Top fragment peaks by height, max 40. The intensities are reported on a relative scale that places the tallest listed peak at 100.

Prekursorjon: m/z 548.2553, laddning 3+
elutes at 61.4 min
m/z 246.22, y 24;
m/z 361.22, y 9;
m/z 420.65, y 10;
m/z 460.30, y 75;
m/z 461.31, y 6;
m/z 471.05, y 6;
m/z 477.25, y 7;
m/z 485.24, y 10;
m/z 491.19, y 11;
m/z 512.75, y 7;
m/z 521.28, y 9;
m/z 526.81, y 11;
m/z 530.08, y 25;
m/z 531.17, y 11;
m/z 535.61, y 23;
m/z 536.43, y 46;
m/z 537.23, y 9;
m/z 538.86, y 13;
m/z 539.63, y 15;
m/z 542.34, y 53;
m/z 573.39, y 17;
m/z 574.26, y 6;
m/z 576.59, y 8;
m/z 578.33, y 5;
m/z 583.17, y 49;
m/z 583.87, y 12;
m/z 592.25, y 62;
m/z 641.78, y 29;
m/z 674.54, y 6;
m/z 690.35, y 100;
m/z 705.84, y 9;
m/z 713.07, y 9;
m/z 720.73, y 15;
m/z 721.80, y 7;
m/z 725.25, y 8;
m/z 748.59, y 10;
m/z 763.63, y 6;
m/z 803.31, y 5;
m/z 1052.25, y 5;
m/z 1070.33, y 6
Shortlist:
- VDEM[Oxidation]SFDETLVDVK	almost certain, 99%
Mods: oxidation on M4; Theoretical neutral mass: 1641.7444 Da; Matched intensity: 66%; Bond coverage: 9 of 13; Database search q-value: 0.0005; Species: Butyrivibrio fibrisolvens; Order taken from the database: V1-M4, V13-K14
Identified fragments:
* 246.22 = y2
* 361.22 = y3
* 420.65 = b7++
* 460.30 = y4
* 461.31 = y4 isotope
* 485.24 = b8++
* 491.19 = b4
* 526.81 = b9-H2O++
* 535.61 = b9++
* 542.34 = precursor-H2O+++
* 573.39 = y5
* 574.26 = y5 isotope
* 578.33 = b5
* 583.17 = b10-H2O++
* 592.25 = b10++
* 674.54 = y6
* 690.35 = b12-H2O++
* 705.84 = y12-H2O++
* 725.25 = b6
* 1070.33 = b9

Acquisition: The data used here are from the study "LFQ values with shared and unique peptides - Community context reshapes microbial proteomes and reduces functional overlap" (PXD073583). The sample: medium: YCFA medium. The proteins underwent trypsin digestion. Note that fragmentation was by CID. Fragment tolerance: 0.5 m/z.